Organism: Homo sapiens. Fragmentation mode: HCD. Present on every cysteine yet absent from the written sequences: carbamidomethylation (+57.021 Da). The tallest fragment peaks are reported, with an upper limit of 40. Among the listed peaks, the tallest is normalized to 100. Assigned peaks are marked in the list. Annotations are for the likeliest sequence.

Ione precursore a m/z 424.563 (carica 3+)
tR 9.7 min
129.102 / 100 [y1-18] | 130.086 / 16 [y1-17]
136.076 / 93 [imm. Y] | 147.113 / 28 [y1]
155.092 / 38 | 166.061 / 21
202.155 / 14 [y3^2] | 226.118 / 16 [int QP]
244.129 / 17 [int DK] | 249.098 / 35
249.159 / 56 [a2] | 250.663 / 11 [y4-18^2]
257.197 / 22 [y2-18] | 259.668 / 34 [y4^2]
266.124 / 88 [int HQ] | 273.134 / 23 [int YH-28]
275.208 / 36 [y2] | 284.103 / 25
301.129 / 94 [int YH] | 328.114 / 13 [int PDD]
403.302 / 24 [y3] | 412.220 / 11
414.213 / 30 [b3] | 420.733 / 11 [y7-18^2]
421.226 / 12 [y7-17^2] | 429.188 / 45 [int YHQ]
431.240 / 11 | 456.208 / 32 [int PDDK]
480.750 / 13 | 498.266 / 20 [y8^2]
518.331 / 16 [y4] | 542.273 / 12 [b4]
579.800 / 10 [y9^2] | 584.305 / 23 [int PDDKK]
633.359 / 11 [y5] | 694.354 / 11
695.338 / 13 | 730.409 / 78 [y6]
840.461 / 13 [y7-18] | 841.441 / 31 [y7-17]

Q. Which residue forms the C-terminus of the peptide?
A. Lysine, i.e. K.

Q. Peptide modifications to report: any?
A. The answer is no.

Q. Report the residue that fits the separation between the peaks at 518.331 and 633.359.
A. The peaks are 115.028 apart, matching aspartate (D) with residue mass 115.027.

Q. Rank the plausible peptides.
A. LYHQPDDKKK
Probability correct: 99%
Other contenders: none in contention

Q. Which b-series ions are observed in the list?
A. b3 and b4.

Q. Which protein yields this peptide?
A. Heterogeneous nuclear ribonucleoprotein Q (SYNCRIP, O60506), residues 275 to 284 (other genes whose proteins hold it: 1).

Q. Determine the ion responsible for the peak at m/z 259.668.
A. m/z 259.668 is y4^2: the last 4 residues (DKKK), charge 2+.

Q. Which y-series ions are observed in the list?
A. y1, y2, y3, y4, y5, y6, y8 and y9.